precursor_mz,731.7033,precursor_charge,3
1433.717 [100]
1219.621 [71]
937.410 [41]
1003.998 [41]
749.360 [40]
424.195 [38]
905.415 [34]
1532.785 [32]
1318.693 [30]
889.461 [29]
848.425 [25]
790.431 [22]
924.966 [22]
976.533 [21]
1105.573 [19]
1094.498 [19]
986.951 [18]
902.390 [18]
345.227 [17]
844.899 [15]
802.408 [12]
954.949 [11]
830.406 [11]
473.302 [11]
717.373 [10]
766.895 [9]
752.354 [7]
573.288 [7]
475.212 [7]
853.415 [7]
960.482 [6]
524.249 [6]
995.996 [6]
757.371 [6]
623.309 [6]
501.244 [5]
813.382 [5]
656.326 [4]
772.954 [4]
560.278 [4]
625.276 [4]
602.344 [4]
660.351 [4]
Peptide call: SVSAASSAVDVNESVTSEKPTK
Est. probability: 99%
PTMs: none | Molecular formula: C90H153N25O38 | Calculated mass: 2192.0808 Da | Precursor error: +3.3 ppm | Explained intensity: 48% | Bonds covered: 12 of 21 | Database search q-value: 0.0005 | Cleavage: one end was not made by the enzyme
Fragment annotation:
602.344 → y5
790.431 → y7
976.533 → y9
1105.573 → y10
1219.621 → y11
1318.693 → y12
1433.717 → y13
1532.785 → y14
766.895 → y14++
802.408 → y15++
924.966 → y18++
960.482 → y19++
1003.998 → y20++

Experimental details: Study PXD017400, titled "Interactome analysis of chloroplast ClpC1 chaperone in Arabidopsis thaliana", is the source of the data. The sample originates from Arabidopsis thaliana. In vivo substrate trapping of the chloroplast chaperone CLPC1 in Arabidopsis thaliana. Rosette leaf extracts from plants expressing STREPII-tagged CLPC1 wild type or a Walker B trap mutant were affinity purified and analysed by gel-slice LC-MS/MS to find enriched interactors. Recorded for this sample: material: rosette leaf, StrepTactin affinity eluate. Enzyme: trypsin. What were the spectra measured on? Q Exactive.